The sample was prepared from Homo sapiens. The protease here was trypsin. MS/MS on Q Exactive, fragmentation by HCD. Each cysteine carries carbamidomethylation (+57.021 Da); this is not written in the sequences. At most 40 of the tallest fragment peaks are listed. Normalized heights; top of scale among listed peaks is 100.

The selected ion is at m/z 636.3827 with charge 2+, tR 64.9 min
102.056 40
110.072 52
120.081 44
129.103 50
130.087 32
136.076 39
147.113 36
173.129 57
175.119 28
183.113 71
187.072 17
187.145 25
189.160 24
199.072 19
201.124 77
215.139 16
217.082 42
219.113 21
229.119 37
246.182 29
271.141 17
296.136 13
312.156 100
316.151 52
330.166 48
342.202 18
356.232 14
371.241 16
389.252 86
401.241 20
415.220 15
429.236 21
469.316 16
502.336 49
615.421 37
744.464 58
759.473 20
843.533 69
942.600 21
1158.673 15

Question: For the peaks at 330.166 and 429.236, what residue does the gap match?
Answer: Observed difference: 99.070. Matching residue: valine (V). Residue mass: 99.068.

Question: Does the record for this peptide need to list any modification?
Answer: Yes, the peptide is modified: a diglycine remnant of ubiquitin on K9.

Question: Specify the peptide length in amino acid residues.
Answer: Its length is 10 residues.

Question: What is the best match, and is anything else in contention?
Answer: ISEVVELLK(gg)K
Match probability: 0.99

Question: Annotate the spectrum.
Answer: 312.156 = b3-H2O+, 389.252 = y2+, 201.124 = b2+, 183.113 = b2-H2O+, 843.533 = y6+, 744.464 = y5+, 173.129 = a2+, 316.151 = int(SEV), 129.103 = y1-H2O+, 502.336 = y3+, 330.166 = b3+, 217.082 = int(SE), 102.056 = imm. E, 615.421 = y4+, 229.119 = int(EV), 147.113 = y1+, 130.087 = y1-NH3+, 429.236 = b4+, 942.600 = y7+, 401.241 = a4+, 199.072 = int(SE-H2O), 342.202 = int(VEL), 469.316 = int(LLK(gg)), 371.241 = y2-H2O+, 1158.673 = y9+, 415.220 = int(SEVV), 356.232 = int(LK(gg))

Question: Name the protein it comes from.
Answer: DNA mismatch repair protein Msh6 (MSH6, P52701), residues 805 to 814.

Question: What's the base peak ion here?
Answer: m/z 312.156 is labelled b3-H2O+, which refers to the first 3 residues (ISE), charge 1+ after loss of water.

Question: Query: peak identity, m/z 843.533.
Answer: m/z 843.533: y6+, the last 6 residues (VELLKK), charge 1+.

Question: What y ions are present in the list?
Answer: y1, y2, y3, y4, y5, y6, y7 and y9.